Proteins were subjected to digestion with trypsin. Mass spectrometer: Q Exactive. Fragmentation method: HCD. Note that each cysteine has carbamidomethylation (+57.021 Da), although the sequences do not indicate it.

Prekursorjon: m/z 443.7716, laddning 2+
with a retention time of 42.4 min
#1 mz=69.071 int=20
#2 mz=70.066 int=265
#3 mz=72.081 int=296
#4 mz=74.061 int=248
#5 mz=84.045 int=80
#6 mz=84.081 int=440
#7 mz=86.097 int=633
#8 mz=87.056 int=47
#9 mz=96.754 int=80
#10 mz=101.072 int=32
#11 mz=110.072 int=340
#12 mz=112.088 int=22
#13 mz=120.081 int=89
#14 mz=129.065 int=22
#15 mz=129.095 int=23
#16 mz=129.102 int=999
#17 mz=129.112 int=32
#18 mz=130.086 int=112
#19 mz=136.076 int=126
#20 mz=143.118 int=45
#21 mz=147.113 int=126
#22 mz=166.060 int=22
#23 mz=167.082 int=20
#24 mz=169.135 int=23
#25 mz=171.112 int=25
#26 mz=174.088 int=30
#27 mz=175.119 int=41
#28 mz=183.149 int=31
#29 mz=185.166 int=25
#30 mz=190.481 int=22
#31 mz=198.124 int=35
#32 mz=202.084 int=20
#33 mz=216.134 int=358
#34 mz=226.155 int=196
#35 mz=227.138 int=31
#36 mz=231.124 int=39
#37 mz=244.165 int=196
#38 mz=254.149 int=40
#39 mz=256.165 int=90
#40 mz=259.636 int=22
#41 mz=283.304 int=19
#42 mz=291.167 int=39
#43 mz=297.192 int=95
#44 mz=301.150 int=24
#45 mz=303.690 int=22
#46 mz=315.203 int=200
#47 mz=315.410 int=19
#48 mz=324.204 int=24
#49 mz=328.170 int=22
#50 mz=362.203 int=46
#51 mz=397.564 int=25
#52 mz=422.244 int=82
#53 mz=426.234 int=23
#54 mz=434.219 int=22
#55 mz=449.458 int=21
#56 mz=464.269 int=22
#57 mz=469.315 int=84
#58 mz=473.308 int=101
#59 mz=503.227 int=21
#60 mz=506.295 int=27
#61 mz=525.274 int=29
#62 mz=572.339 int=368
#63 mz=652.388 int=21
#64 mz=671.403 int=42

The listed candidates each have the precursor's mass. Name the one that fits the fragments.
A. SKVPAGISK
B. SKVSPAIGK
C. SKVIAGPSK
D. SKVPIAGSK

SKVPIAGSK, option D.

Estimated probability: 99%
Assigned peaks:
- y1-H2O, 129.10
- imm. L/I, 86.10
- imm. K-NH3, 84.08
- y6, 572.34
- b2, 216.13
- imm. V, 72.08
- imm. P, 70.07
- b3, 315.20
- y1, 147.11
- y1-NH3, 130.09
- b3-H2O, 297.19
- y4, 362.20
- y7, 671.40
- y3, 291.17
- b2-H2O, 198.12
- internal PIAGS, 426.23